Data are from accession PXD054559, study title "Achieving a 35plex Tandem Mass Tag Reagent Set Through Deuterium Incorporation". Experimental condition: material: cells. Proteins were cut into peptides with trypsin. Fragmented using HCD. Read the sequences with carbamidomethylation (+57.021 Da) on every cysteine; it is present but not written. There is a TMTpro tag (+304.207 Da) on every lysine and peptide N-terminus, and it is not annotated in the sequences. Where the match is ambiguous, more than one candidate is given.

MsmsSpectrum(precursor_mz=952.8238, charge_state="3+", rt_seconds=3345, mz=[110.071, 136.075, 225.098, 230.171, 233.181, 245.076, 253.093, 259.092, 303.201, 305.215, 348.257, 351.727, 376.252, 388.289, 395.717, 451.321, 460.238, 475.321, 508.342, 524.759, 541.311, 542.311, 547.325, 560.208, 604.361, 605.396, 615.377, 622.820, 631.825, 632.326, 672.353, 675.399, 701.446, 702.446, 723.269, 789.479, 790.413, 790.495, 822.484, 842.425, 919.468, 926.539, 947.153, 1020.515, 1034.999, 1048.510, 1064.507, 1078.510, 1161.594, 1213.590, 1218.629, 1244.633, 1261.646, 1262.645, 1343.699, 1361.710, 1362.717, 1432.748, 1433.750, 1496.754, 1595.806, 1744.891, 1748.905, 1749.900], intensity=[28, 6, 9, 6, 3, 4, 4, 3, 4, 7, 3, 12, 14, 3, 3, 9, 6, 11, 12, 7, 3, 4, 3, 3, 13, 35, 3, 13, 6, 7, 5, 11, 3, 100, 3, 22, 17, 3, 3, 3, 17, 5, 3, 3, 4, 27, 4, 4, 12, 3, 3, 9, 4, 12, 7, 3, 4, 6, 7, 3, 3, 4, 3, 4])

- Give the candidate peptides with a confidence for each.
  AVEADEELTVAYGYDHSPPGK
P(correct): 99%

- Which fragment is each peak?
  702.446 y4, 605.396 y3, 110.071 Imm-H, 1048.510 b7, 789.479 y5, 919.468 b6, 376.252 b1, 604.361 b3, 622.820 y9-NH3++, 1161.594 b8, 508.342 y2, 351.727 y4++, 1262.645 b9, 675.399 b4, 475.321 b2, 1244.633 b9-H2O, 451.321 y1, 225.098 int(HS), 1343.699 b10-H2O, 305.215 tag ion, 1433.750 b11 isotope, 136.075 Imm-Y, 1432.748 b11, 926.539 y6, 1261.646 y9, 253.093 int(DH), 1362.717 b10 isotope, 245.076 int(DE), 303.201 y3++, 1361.710 b10, 348.257 a1, 259.092 int(EE), 947.153 precursor-NH3+++, 1020.515 a7, 1595.806 b12

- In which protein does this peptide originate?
  Histone-lysine N-methyltransferase SETD7 (SETD7, Q8WTS6), residues 324 to 344.

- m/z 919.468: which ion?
  Assignment for m/z 919.468: b6, i.e. the first 6 residues (AVEADE), charge 1+.